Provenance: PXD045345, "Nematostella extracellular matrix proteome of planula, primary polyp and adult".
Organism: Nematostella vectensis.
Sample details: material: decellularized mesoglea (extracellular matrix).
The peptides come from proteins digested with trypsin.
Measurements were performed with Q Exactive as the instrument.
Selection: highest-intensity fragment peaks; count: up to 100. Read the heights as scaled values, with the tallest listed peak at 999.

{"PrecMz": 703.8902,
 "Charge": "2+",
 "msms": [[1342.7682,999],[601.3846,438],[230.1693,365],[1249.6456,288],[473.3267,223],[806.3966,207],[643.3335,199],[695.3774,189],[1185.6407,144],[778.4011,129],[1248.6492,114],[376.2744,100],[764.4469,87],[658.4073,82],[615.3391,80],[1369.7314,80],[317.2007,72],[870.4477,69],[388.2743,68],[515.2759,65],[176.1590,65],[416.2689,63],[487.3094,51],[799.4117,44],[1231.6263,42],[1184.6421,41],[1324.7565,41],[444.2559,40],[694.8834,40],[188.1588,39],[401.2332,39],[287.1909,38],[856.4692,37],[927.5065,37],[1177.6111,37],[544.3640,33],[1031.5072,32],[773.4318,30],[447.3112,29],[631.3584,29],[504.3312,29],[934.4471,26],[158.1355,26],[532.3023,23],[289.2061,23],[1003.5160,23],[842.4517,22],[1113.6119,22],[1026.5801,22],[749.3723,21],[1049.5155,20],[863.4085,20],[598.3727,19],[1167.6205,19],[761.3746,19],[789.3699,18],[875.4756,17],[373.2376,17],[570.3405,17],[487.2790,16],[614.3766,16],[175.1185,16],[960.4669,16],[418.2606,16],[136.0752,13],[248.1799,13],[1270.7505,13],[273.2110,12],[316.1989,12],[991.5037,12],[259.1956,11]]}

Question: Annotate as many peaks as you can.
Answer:
y1: 376.2744
y2: 447.3112
y3: 504.3312
y4: 601.3846
y5: 764.4469
b1: 287.1909
b2: 401.2332
b3: 515.2759
b4: 643.3335
b5: 806.3966
b7: 960.4669
b8: 1031.5072
y3-NH3: 487.3094
y6-NH3: 875.4756
b5-NH3: 789.3699
a1: 259.1956
a2: 373.2376
a3: 487.2790
a4: 615.3391
a5: 778.4011
a8: 1003.5160
prec-H2O(2+): 694.8834
prec-NH3(2+): 695.3774
Imm-Y: 136.0752
whole tag: 230.1693

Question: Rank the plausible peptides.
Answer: [TMT6plex]-GNNQYPGAK[TMT6plex] (99%)

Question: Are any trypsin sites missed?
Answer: Count: 0.

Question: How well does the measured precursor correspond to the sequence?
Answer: The theoretical m/z is 703.8933, which gives an error of -4.3 ppm.